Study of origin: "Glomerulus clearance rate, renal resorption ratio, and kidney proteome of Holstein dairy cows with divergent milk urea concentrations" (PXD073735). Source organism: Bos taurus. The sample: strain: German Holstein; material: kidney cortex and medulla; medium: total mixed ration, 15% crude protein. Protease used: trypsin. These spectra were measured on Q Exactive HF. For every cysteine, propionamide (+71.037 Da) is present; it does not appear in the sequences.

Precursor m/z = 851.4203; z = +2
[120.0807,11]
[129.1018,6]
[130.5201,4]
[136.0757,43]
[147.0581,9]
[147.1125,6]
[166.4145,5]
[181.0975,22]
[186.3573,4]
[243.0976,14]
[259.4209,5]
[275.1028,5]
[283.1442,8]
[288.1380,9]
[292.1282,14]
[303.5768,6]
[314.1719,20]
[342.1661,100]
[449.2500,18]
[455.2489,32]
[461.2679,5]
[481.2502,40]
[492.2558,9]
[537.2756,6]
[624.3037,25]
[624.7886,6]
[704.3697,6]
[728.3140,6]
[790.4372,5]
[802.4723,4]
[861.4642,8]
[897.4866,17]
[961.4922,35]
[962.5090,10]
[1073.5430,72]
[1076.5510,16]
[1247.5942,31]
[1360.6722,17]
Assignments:
y1-H2O+: 129.1018
y1+: 147.1125
b2+: 243.0976
internal-IC: 288.1380
a3+: 314.1719
b3+: 342.1661
b4+: 455.2489
y4+: 461.2679
y10++: 537.2756
y11++: 624.3037
y7+: 790.4372
y8+: 861.4642
y10+: 1073.5430
y11+: 1247.5942
y12+: 1360.6722
Possible identities: {"[+27.9949]-DVVICPDASLEDAKK": "85%"}
Elemental formula: C72H120N18O27S; Mass error: -1.8 ppm; Bond coverage: 8 of 14; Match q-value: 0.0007; Protein match: Parkinson disease protein 7 homolog (PARK7, Q5E946); Organism: Bos taurus; Residues the ladder does not order: D1-V2, P6-D7, S9-E11, D12-K14